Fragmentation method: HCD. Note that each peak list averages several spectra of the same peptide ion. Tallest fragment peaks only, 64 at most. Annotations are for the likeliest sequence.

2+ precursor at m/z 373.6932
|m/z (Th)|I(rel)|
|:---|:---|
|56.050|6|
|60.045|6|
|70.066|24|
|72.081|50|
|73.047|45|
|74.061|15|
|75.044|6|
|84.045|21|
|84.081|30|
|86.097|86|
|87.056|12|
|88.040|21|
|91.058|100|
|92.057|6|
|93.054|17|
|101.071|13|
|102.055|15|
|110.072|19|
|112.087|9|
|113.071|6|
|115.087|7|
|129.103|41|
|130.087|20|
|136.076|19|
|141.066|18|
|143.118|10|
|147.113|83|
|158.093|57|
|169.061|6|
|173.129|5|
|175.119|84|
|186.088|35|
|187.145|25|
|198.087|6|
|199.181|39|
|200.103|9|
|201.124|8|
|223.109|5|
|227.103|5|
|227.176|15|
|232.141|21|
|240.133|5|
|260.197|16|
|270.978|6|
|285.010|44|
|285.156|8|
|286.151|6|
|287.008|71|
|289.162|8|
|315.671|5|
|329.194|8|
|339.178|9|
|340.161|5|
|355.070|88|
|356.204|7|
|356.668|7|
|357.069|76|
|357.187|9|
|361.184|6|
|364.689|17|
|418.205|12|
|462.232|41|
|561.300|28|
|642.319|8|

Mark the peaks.
y1 +R 175.12, y2 +G 232.14, y3 +E 361.18, y4 +T 462.23, y5 +V 561.30, b2 +NA 186.09, b3 +V 285.16, y4-17^2+ 223.11, b2-17 169.06, a1 87.06, a2 158.09, p-18^2+ 364.69, imm V 72.08, imm T 74.06, imm E-18 84.05, imm E 102.06, imm R-17 112.09

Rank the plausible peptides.
NAVTEGR, high, 99%

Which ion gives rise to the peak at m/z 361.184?
m/z 361.184: y3, the last 3 residues (EGR), charge 1+.

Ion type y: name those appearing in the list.
y1, y2, y3, y4 and y5.

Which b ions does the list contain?
b2 and b3.

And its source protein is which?
Oligopeptide transport ATP-binding protein OppF (oppF, P77737), residues 2 to 8.